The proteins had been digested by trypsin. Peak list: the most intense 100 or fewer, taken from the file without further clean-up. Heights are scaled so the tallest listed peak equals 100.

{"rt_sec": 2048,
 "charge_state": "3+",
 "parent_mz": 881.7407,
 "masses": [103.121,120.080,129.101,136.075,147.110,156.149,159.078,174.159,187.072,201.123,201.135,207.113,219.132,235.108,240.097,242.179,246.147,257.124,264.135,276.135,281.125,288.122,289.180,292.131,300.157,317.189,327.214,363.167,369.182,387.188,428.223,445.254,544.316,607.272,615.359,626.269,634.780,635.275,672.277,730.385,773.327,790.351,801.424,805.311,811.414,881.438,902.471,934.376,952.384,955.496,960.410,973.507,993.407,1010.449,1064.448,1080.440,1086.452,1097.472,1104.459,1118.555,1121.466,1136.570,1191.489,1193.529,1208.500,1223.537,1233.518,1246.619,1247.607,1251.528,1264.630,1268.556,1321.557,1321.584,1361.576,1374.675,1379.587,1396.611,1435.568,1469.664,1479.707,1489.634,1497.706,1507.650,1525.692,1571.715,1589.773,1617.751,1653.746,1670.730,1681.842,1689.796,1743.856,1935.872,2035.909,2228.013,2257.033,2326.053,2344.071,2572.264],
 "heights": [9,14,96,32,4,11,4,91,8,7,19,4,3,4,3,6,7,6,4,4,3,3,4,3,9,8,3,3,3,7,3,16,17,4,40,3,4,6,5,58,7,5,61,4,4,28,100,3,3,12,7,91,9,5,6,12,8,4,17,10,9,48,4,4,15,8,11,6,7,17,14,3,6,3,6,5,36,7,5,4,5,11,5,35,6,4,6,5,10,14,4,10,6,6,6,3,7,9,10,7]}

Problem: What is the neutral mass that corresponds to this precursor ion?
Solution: 2642.200 Da, calculated as (m/z − 1.00728) × 3.

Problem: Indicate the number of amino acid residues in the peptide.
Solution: It contains 25 residues.

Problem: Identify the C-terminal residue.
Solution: Arginine, written R.

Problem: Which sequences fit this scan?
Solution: {"ADLSGYTHDGSFQQYATADAVQAAR": "high"}

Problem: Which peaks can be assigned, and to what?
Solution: 120.080 -> immonium F, 136.075 -> immonium Y, 159.078 -> a2, 187.072 -> b2, 201.123 -> int LS, 207.113 -> int SF-CO, 235.108 -> int SF, 257.124 -> int QQ, 264.135 -> int QY-CO, 276.135 -> int FQ, 292.131 -> int QY, 300.157 -> b3, 363.167 -> int SFQ, 369.182 -> b4-H2O, 387.188 -> b4, 428.223 -> y4-NH3, 445.254 -> y4, 544.316 -> y5, 607.272 -> b6, 615.359 -> y6, 626.269 -> b12++, 730.385 -> y7, 801.424 -> y8, 902.471 -> y9, 955.496 -> y10-H2O, 960.410 -> b9, 973.507 -> y10, 1086.452 -> b11-H2O, 1104.459 -> b11, 1118.555 -> y11-H2O, 1136.570 -> y11, 1223.537 -> a12, 1233.518 -> b12-H2O, 1246.619 -> y12-H2O, 1247.607 -> y12-NH3, 1251.528 -> b12, 1264.630 -> y12, 1361.576 -> b13-H2O, 1374.675 -> y13-H2O, 1379.587 -> b13, 1489.634 -> b14-H2O, 1507.650 -> b14, 2257.033 -> y21, 2326.053 -> y22-H2O, 2344.071 -> y22

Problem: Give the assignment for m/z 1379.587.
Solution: At m/z 1379.587 the ion is b13, which denotes the first 13 residues (ADLSGYTHDGSFQ), charge 1+.

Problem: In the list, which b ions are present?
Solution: b2, b3, b4, b6, b9, b11, b12, b13 and b14.

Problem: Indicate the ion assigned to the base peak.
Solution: The peak at m/z 902.471 is y9: the last 9 residues (TADAVQAAR), charge 1+.

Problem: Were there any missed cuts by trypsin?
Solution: Missed cleavages: none.